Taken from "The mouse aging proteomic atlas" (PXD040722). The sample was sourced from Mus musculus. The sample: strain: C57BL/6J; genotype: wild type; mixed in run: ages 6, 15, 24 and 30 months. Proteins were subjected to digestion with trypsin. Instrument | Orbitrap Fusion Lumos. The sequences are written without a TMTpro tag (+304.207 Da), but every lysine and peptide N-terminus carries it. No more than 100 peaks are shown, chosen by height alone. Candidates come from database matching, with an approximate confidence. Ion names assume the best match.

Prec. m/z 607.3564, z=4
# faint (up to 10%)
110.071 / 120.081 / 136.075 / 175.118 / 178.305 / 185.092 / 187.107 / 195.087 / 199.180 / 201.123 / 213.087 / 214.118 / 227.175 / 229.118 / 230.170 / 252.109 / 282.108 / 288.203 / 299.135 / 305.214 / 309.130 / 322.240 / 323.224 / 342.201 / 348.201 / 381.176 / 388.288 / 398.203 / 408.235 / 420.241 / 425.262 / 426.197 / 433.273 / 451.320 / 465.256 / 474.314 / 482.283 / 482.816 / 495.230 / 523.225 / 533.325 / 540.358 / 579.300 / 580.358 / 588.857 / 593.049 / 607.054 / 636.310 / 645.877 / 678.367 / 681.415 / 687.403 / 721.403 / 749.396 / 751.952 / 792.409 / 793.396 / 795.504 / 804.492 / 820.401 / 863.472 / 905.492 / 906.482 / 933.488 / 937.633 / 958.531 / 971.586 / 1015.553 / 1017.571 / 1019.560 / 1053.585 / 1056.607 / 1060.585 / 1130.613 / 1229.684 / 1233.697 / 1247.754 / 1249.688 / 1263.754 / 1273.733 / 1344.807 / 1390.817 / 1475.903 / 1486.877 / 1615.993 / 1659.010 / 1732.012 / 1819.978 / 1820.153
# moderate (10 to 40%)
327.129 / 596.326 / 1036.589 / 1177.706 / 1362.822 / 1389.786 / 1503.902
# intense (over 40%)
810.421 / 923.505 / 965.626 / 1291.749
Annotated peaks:
- 175.118: y1
- 288.203: y2
- 425.262: y3
- 482.283: y4
- 596.326: y5
- 348.201: y6^2+
- 810.421: y7
- 923.505: y8
- 1036.589: y9
- 420.241: b1
- 533.325: b2
- 965.626: b3
- 1177.706: b5
- 1291.749: b6
- 1390.817: b7
- 1503.902: b8
- 1732.012: b10
- 408.235: y3-NH3
- 465.256: y4-NH3
- 579.300: y5-NH3
- 678.367: y6-NH3
- 792.409: y7-H2O
- 793.396: y7-NH3
- 905.492: y8-H2O
- 906.482: y8-NH3
- 1019.560: y9-NH3
- 474.314: b3-H2O^2+
- 1273.733: b6-H2O
- 687.403: b7-NH3^2+
- 1486.877: b8-NH3
- 937.633: a3
- 1263.754: a6
- 1362.822: a7
- 1475.903: a8
- 185.092: internal-PD-CO
- 195.087: internal-GH
- 199.180: internal-LL-CO
- 201.123: internal-LD-CO
- 213.087: internal-PD
- 214.118: internal-NV
- 227.175: internal-LL
- 229.118: internal-LD
- 309.130: internal-NGH
- 327.129: internal-PDN
- 342.201: internal-LLD
- 426.197: internal-PDNV
- 110.071: H immonium
- 305.214: cleaved tag
Likeliest peptide: DIKPDNVLLDVNGHIR
Chance of being right: 99%
Monoisotopic mass: 2425.3938 Da | Precursor error: +1.1 ppm | Backbone bonds with an ion: 14 of 15 | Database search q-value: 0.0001 | Protein: Serine/threonine-protein kinase MRCK beta (Cdc42bpb, Q7TT50) | Position in protein: 200-215 | Observed mass: 2425.396 Da | Order not fixed by the main ion series: P4-D5